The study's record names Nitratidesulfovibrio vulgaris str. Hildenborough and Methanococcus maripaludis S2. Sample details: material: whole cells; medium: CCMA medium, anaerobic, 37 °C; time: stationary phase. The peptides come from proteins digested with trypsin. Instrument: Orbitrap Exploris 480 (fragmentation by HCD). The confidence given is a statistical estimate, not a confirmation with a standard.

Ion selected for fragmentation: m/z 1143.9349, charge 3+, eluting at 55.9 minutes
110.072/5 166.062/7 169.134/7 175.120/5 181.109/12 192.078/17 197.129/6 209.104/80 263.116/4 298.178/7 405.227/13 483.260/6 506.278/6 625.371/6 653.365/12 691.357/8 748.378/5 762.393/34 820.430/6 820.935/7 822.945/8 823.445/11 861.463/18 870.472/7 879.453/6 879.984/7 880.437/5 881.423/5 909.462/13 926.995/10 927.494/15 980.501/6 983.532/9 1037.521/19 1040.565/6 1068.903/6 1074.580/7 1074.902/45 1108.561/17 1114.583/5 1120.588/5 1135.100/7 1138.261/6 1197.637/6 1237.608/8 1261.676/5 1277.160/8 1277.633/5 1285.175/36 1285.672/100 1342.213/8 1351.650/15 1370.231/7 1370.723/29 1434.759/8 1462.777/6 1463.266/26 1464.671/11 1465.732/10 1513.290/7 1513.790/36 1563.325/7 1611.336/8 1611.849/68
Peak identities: none made
Rank 1: none found
Neutral mass: 3428.783 Da